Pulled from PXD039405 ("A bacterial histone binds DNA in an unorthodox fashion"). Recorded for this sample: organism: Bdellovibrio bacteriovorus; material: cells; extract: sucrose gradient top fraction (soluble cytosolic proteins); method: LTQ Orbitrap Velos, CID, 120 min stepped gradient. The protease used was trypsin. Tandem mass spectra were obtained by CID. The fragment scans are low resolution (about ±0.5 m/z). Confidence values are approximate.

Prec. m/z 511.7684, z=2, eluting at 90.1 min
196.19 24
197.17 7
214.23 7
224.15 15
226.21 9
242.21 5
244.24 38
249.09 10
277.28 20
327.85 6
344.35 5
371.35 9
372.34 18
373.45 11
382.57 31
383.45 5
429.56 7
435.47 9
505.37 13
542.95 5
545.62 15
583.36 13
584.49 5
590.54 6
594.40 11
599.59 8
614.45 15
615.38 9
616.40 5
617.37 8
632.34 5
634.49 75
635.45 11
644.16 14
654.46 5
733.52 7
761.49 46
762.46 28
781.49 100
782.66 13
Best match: QIFENFPK
ID confidence: almost certain, 99%
Other possibilities: none found
Chemical formula: C49H71N11O13; Calculated mass: 1021.5233 Da; Precursor error: -1.0 ppm; Share of listed intensity explained: 64%; Bonds covered: 5 of 7; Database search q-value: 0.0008; From protein: UDP-N-acetylmuramate--L-alanine ligase (murC, P61676)
Identified fragments:
214.23: a2
224.15: b2-H2O
226.21: y2-H2O
242.21: b2
244.24: y2
371.35: b3-H2O
372.34: b3-NH3
382.57: y6-H2O(2+)
505.37: y4
614.45: b5-H2O
617.37: y5-NH3
632.34: b5
634.49: y5
635.45: y5 isotope
761.49: b6-H2O
781.49: y6
782.66: y6 isotope